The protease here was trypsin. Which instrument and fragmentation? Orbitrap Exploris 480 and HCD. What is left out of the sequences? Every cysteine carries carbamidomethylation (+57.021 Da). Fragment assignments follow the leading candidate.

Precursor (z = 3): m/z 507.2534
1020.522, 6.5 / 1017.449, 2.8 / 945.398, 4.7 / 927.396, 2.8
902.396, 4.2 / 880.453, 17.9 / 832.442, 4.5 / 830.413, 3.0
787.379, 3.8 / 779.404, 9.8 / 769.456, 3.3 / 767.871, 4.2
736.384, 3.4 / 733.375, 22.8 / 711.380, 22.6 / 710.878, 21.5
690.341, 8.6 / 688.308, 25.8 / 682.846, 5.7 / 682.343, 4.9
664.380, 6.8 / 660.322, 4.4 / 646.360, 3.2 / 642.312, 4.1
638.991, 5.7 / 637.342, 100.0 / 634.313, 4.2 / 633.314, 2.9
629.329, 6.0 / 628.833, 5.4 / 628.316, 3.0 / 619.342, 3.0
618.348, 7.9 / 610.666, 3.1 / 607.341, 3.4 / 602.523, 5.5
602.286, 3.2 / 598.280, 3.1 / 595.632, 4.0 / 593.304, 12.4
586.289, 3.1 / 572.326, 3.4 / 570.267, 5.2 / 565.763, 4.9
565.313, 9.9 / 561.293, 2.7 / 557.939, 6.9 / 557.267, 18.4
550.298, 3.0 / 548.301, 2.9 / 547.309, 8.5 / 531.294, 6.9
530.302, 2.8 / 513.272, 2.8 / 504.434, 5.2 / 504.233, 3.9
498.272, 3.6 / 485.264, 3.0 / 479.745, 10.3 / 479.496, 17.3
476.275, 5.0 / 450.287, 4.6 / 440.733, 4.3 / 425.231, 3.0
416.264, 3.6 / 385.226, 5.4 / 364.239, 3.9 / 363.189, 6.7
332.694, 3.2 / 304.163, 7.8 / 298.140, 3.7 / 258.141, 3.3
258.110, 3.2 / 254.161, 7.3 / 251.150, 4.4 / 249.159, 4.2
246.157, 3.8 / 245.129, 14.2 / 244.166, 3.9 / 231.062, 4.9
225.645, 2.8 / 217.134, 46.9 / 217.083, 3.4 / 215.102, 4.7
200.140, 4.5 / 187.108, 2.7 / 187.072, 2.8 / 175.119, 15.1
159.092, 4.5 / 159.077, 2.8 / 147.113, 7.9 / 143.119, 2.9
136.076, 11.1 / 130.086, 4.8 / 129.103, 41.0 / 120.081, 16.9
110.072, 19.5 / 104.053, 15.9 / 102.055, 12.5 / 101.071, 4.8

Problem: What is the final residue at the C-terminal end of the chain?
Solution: Lysine, K.

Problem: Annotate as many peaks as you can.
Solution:
- 147.113: y1
- 363.189: y3
- 476.275: y4
- 547.309: y5
- 618.348: y6
- 733.375: y7
- 832.442: y8
- 557.267: b5
- 688.308: b6
- 787.379: b7
- 902.396: b8
- 129.103: y1-H2O
- 130.086: y1-NH3
- 102.055: imm E
- 104.053: imm M

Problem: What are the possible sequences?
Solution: GRDVEMVDAALSEK, 0.99

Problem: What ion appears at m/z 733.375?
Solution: Identity of m/z 733.375: y7 - the last 7 residues (DAALSEK), charge 1+.

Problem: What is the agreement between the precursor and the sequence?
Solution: The computed m/z is 507.2522; the error is therefore +2.3 ppm.